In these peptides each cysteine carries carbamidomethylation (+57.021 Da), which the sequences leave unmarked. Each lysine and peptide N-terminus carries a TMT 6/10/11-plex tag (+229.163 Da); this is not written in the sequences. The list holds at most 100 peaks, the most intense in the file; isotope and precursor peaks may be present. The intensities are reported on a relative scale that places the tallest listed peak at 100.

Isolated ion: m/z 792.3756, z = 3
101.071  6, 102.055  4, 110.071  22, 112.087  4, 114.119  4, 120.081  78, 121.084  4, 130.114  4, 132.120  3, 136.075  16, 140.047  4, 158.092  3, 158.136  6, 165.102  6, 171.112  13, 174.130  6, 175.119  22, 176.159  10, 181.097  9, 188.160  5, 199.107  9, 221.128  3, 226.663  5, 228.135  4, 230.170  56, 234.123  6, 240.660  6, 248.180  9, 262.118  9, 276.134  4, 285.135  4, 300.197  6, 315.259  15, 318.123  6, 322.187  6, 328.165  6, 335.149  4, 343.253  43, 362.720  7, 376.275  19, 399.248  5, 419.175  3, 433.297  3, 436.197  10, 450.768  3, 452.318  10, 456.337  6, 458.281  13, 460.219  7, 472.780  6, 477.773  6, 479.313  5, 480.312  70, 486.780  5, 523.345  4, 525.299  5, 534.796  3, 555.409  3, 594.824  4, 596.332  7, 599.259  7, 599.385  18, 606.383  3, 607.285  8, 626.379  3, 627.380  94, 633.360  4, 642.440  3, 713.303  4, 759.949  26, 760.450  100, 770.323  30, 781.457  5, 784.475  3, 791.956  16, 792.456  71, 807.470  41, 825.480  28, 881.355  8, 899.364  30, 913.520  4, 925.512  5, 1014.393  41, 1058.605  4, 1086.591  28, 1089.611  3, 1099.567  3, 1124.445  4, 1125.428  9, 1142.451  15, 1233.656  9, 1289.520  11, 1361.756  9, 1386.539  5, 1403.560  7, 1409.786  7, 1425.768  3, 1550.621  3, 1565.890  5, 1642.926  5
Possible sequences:
1. LHFPTFNFQDEGNYTCR [0.99]
Chemical formula: C104[13C]4H152N27[15N]O31S; Precursor mass error: +1.9 ppm; Bonds covered: 16 of 16; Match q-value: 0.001; Organism: Nematostella vectensis; Measured neutral mass: 2374.105 Da; Order not fixed by the main ion series: none
Ions assigned: 175.119 = y1, 335.149 = y2, 436.197 = y3, 599.259 = y4, 713.303 = y5, 770.323 = y6, 899.364 = y7, 1014.393 = y8, 1142.451 = y9, 1289.520 = y10, 1403.560 = y11, 1550.621 = y12, 343.253 = b1, 480.312 = b2, 240.660 = b2(2+), 627.380 = b3, 362.720 = b4(2+), 825.480 = b5, 486.780 = b6(2+), 1086.591 = b7, 1233.656 = b8, 158.092 = y1-NH3, 318.123 = y2-NH3, 881.355 = y7-H2O, 1124.445 = y9-H2O, 1125.428 = y9-NH3, 1386.539 = y11-NH3, 807.470 = b5-H2O, 477.773 = b6-H2O(2+), 534.796 = b7-H2O(2+), 315.259 = a1, 452.318 = a2, 599.385 = a3, 171.112 = int(PT-CO), 181.097 = int(PT-H2O), 199.107 = int(PT), 234.123 = int(FN-CO), 262.118 = int(FN), 276.134 = int(FQ), 285.135 = int(HF), 460.219 = int(PTFN), 607.285 = int(PTFNF), 101.071 = Imm-Q, 102.055 = Imm-E, 110.071 = Imm-H, 112.087 = Imm-R-NH3, 120.081 = Imm-F, 136.075 = Imm-Y, 230.170 = cleaved tag, 121.084 = Imm-F isotope

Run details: The specimen is from Nematostella vectensis. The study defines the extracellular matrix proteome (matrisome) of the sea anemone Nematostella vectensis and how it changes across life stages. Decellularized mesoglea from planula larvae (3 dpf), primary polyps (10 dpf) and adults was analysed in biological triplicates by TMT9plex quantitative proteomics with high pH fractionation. The protein sample was treated with trypsin for digestion. Acquisition was done on Q Exactive.